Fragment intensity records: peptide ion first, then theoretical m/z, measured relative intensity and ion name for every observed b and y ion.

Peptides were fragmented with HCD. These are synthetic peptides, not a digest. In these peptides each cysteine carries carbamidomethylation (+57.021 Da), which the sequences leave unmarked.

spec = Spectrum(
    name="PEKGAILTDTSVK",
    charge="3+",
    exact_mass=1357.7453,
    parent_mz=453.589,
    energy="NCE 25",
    msms=[(763.420, 32, "y7"), (709.424, 8, "b7"), (650.336, 100, "y6"), (631.354, 6, "y12^2+"), (596.340, 41, "b6"), (566.832, 3, "y11^2+"), (549.288, 33, "y5"), (513.777, 2, "b10^2+"), (483.256, 9, "b5"), (463.253, 7, "b9^2+"), (434.261, 18, "y4"), (412.219, 2, "b4"), (405.740, 4, "b8^2+"), (382.213, 15, "y7^2+"), (355.216, 18, "b7^2+"), (333.213, 4, "y3"), (325.671, 14, "y6^2+"), (298.674, 25, "b6^2+"), (275.148, 1, "y5^2+"), (246.181, 3, "y2"), (242.132, 1, "b5^2+"), (227.103, 4, "b2"), (147.113, 9, "y1")]
)

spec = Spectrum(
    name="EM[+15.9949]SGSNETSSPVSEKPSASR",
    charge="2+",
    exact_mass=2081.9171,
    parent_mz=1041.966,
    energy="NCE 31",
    msms=[(1806.846, 4, "y18"), (1575.761, 9, "y15"), (1461.718, 10, "y14"), (1332.675, 32, "y13"), (1231.628, 34, "y12"), (1144.596, 29, "y11"), (1057.564, 74, "y10"), (1026.368, 4, "b10"), (977.445, 4, "y19^2+"), (960.511, 5, "y9"), (903.927, 19, "y18^2+"), (861.442, 28, "y8"), (860.411, 7, "y17^2+"), (852.304, 3, "b8"), (831.900, 4, "y16^2+"), (788.384, 3, "y15^2+"), (774.410, 8, "y7"), (751.256, 3, "b7"), (666.841, 2, "y13^2+"), (645.368, 32, "y6"), (622.214, 3, "b6"), (517.273, 100, "y5"), (421.139, 2, "b4"), (420.220, 5, "y4"), (333.188, 2, "y3"), (277.085, 4, "b2"), (262.151, 5, "y2"), (175.119, 7, "y1")]
)

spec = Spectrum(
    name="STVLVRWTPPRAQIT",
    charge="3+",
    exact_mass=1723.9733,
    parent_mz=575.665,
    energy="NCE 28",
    msms=[(1069.579, 2, "y9"), (943.536, 6, "b8"), (883.500, 2, "y8"), (842.488, 2, "b7"), (819.478, 4, "y14^2+"), (803.465, 19, "b14^2+"), (782.452, 34, "y7"), (768.954, 100, "y13^2+"), (746.923, 18, "b13^2+"), (719.420, 79, "y12^2+"), (685.399, 8, "y6"), (662.878, 27, "y11^2+"), (656.409, 4, "b6"), (613.344, 4, "y10^2+"), (472.272, 2, "b8^2+"), (442.253, 1, "y8^2+"), (401.239, 1, "b4"), (391.730, 11, "y7^2+"), (328.708, 1, "b6^2+"), (288.155, 5, "b3"), (233.150, 1, "y2"), (189.087, 20, "b2"), (120.066, 18, "y1")]
)

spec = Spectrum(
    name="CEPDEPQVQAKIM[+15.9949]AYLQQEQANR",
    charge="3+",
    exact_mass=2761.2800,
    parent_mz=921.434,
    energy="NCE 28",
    msms=[(1237.111, 96, "y21^2+"), (1220.602, 13, "y10"), (1188.584, 12, "y20^2+"), (1149.565, 11, "y9"), (1131.071, 23, "y19^2+"), (1066.549, 100, "y18^2+"), (1018.023, 9, "y17^2+"), (986.501, 24, "y8"), (953.994, 11, "y16^2+"), (904.460, 16, "y15^2+"), (873.417, 26, "y7"), (840.430, 16, "y14^2+"), (745.359, 14, "y6"), (631.203, 13, "b5"), (617.300, 10, "y5"), (488.258, 11, "y4"), (360.199, 7, "y3"), (290.081, 75, "b2")]
)

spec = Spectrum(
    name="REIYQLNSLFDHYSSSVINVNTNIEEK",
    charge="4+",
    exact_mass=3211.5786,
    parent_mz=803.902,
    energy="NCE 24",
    msms=[(1148.558, 9, "y20^2+"), (1134.058, 17, "b19^2+"), (1077.037, 27, "b18^2+"), (1060.527, 25, "y9"), (1020.495, 46, "b17^2+"), (1004.516, 9, "b8"), (970.961, 18, "b16^2+"), (946.484, 23, "y8"), (927.444, 6, "b15^2+"), (917.453, 6, "y16^2+"), (847.416, 50, "y7"), (803.441, 100, "b6"), (789.397, 11, "b20^3+"), (767.391, 6, "y14^2+"), (766.041, 5, "y20^3+"), (758.881, 5, "b12^2+"), (733.373, 26, "y6"), (718.360, 7, "b18^3+"), (690.357, 7, "b5"), (690.351, 7, "b11^2+"), (632.325, 7, "y5"), (405.198, 5, "y3"), (147.113, 12, "y1")]
)